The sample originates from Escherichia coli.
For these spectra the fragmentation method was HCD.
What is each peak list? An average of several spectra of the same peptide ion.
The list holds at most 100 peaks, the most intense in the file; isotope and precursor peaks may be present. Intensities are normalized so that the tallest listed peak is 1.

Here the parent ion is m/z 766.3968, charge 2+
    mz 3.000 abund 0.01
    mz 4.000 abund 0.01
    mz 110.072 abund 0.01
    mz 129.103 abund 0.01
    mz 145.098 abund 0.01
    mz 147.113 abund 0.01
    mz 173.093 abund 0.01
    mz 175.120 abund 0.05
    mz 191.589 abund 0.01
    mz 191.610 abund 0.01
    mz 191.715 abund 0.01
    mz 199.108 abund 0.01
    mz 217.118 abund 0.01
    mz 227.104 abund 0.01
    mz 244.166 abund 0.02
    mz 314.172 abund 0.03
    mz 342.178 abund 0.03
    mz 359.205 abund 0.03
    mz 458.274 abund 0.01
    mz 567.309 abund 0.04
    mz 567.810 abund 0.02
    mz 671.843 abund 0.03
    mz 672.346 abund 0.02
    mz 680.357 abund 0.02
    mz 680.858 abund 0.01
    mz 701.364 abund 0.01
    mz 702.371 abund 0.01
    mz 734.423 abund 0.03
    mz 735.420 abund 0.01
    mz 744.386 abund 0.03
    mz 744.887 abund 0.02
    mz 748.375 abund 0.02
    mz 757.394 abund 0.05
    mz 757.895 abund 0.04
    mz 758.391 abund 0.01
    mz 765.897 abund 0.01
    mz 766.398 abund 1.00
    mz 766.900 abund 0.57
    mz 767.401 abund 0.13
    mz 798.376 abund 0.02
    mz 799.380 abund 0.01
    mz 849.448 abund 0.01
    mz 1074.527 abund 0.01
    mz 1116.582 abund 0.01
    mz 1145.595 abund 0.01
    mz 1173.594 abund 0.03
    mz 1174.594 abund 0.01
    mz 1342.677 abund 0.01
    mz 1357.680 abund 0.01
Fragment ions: 175.12 is y1; 359.21 is y3; 458.27 is y4; 734.42 is y6; 849.45 is y7; 567.31 is y10 2+; 680.36 is y12 2+; 173.09 is b2; 342.18 is b7 2+; 798.38 is b8; 1074.53 is b10; 1173.59 is b11; 1357.68 is b13; 1116.58 is y10-NH3; 1342.68 is y12-NH3; 671.84 is y12-NH3 2+; 145.10 is a2; 1145.60 is a11; 757.39 is p-H2O 2+; 766.40 is p 2+; 199.11 is int TP; 227.10 is int PE; 567.81 is y10 2+ isotope; 672.35 is y12-NH3 2+ isotope; 680.86 is y12 2+ isotope; 735.42 is y6 isotope; 757.90 is p-H2O 2+ isotope; 758.39 is p-H2O 2+ 2nd isotope; 766.90 is p 2+ isotope; 767.40 is p 2+ 2nd isotope; 799.38 is b8 isotope; 1174.59 is b11 isotope
Candidate: ATPEGARDYLVPSR
Estimated confidence: 0.99
Modified residues: none
Molecular formula: C66H106N20O22
Calculated monoisotopic mass: 1530.7791 Da
Intensity explained: 91%
Backbone bonds with an ion: 7 of 13
Taxon: Escherichia coli
Order not fixed by the main ion series: A1-T2, P3-E4, G5-R7, Y9-L10, P12-S13